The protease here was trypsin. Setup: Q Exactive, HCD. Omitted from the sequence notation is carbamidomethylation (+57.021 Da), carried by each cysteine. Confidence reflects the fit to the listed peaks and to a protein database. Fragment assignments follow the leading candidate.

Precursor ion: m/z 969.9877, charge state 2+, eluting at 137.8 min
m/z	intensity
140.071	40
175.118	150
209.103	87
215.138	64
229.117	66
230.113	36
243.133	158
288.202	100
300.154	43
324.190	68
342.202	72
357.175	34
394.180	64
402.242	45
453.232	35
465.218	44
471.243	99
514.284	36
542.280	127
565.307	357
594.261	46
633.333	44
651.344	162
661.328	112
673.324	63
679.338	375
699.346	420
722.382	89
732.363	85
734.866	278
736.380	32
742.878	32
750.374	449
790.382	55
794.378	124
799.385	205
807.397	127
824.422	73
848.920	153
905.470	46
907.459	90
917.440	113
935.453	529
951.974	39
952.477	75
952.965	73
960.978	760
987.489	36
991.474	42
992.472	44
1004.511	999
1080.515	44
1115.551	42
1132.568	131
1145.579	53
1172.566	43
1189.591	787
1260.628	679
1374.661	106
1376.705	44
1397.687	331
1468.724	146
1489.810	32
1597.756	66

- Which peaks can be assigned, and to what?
  1004.511 → y8
1189.591 → y10
960.978 → precursor-H2O++
1260.628 → y11
935.453 → b9
750.374 → b7
699.346 → y12++
679.338 → b6
565.307 → y4
1397.687 → y12
734.866 → y13++
799.385 → y14++
651.344 → a6
243.133 → b2
848.920 → y15++
175.118 → y1
1468.724 → y13
1132.568 → y9
542.280 → b5
807.397 → b8
794.378 → y6
917.440 → b9-H2O
661.328 → b6-H2O
1374.661 → b13
288.202 → y2
471.243 → b4
907.459 → y7
722.382 → a7
209.103 → int. AH
732.363 → b7-H2O
342.202 → b3
324.190 → b3-H2O
229.117 → int. VE
1597.756 → y14
394.180 → int. HAGQ
215.138 → a2
790.382 → y14-H2O++
905.470 → y16++
402.242 → y3
300.154 → int. VEA
1172.566 → y10-NH3
1115.551 → y9-NH3
987.489 → y8-NH3
514.284 → a5
453.232 → b4-H2O

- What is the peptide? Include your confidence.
  ELVEAHAGQPLNDYNLR
Est. probability: 99%
Competing matches: -

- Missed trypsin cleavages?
  Missed sites: 0.

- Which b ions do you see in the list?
  b2, b3, b4, b5, b6, b7, b8, b9 and b13.